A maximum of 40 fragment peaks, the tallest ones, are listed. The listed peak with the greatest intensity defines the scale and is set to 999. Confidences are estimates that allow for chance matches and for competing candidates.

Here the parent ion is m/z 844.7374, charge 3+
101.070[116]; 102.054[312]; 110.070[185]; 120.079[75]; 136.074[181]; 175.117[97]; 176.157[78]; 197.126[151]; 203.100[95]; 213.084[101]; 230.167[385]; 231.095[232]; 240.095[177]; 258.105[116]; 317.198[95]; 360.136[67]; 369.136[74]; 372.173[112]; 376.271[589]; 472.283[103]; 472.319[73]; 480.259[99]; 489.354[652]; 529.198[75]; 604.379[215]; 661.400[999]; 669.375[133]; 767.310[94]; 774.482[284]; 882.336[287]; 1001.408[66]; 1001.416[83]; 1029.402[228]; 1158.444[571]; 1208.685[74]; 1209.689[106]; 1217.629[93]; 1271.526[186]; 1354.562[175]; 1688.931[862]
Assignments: 661.400 y4; 489.354 y2; 376.271 y1; 1158.444 b9; 230.167 cleaved tag; 102.054 a1; 882.336 b7; 774.482 y5; 231.095 a2; 1029.402 b8; 604.379 y3; 1271.526 b10; 110.070 immonium H; 240.095 internal-EQ-H2O; 1354.562 b11-H2O; 101.070 immonium Q; 258.105 internal-EQ; 372.173 b3; 767.310 b6; 120.079 immonium F; 529.198 internal-EHDF; 360.136 internal-TEE; 1001.408 a8
Candidates, best first:
* [Acetyl]-SELEEHDFELTEEQLGDLK[TMT6plex]	99%
Mods: acetylation on the N-terminus and a TMT 6/10/11-plex tag on K19; Mass error: -8.5 ppm; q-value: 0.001; Protein: Uncharacterized protein (NEMVEDRAFT_v1g167354, A7S7E1); Position in protein: 2-20; Organism: Nematostella vectensis; Neutral mass: 2531.190 Da

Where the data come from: Taxon: Nematostella vectensis. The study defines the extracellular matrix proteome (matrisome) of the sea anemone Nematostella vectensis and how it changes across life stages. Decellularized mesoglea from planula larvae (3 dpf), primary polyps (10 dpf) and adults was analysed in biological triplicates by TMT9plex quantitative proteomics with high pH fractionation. Experimental condition: material: decellularized mesoglea (extracellular matrix). Proteolysis: trypsin. Instrument for these spectra: Q Exactive.